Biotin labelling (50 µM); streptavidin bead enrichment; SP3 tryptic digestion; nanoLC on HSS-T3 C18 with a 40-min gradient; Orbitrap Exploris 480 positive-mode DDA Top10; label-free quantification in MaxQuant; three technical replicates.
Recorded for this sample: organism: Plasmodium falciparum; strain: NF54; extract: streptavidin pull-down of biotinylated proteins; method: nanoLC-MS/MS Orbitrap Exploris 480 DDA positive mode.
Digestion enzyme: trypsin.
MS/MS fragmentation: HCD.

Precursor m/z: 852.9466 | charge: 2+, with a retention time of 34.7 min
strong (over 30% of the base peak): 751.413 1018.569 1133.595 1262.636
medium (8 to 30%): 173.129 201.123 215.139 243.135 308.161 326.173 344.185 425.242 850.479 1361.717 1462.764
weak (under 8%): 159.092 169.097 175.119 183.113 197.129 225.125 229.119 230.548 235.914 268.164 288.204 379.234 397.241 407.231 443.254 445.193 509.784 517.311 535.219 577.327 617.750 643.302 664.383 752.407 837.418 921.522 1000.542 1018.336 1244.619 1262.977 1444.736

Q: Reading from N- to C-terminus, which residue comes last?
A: Arginine (R)

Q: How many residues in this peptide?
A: It has 15 residues.

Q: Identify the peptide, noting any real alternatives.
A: EITVEDPAVSFTQLR
Conf.: very high, 99%
Also possible: none in contention

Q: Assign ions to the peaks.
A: 169.097 [internal PA], 173.129 [internal TV-CO], 175.119 [y1], 183.113 [internal TV-H2O], 201.123 [internal TV], 215.139 [a2], 225.125 [b2-H2O], 229.119 [internal VE], 243.135 [b2], 288.204 [y2], 326.173 [b3-H2O], 344.185 [b3], 425.242 [b4-H2O], 443.254 [b4], 445.193 [internal TVED], 509.784 [y9++], 517.311 [y4], 664.383 [y5], 751.413 [y6], 850.479 [y7], 921.522 [y8], 1000.542 [y9-H2O], 1018.569 [y9], 1133.595 [y10], 1244.619 [y11-H2O], 1262.636 [y11], 1361.717 [y12], 1444.736 [y13-H2O], 1462.764 [y13]

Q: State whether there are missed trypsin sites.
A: None.